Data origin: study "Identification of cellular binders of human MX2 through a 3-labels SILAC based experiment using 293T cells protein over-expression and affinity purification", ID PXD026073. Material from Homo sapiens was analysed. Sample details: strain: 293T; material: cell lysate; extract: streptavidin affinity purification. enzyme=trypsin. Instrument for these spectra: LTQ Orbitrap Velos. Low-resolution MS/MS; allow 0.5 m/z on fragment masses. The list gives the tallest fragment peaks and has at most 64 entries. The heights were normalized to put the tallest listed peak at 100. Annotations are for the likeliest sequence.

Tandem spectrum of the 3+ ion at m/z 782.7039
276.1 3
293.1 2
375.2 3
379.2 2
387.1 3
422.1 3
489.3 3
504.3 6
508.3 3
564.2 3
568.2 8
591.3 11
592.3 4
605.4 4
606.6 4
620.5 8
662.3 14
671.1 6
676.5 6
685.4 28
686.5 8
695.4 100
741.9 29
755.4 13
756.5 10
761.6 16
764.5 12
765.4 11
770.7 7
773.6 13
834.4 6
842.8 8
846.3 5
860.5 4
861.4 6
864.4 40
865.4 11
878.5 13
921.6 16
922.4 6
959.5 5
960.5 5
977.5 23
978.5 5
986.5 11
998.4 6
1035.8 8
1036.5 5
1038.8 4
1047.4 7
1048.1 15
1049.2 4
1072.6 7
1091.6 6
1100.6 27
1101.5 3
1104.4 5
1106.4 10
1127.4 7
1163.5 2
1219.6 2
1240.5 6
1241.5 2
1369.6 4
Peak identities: 276.1 -> y2 +EK, 375.2 -> y3 +V, 504.3 -> y4 +E, 591.3 -> y5 +S, 662.3 -> y6 +A, 864.4 -> y8 +SD, 977.5 -> y9 +I, 489.3 -> y9^2+, 1106.4 -> y10 +E, 1219.6 -> y11 +I, 998.4 -> b8, 1127.4 -> b9 +E, 1240.5 -> b10 +I, 1369.6 -> b11 +E, 685.4 -> b11^2+, 741.9 -> b12^2+ +I, 842.8 -> b14^2+ +SD, 878.5 -> b15^2+ +A, 986.5 -> b17^2+ +SE, 1035.8 -> b18^2+ +V, 1100.6 -> b19^2+ +E, 846.3 -> y8-18, 865.4 -> y8 13C, 978.5 -> y9 13C, 1241.5 -> b10 13C
Proposed peptide: GK(cam)VSYQDYEIEISDASEVEK
Est. probability: 60%
Competing matches: (cam)-GKVSYQDYEIEISDASEVEK (confidence 10%)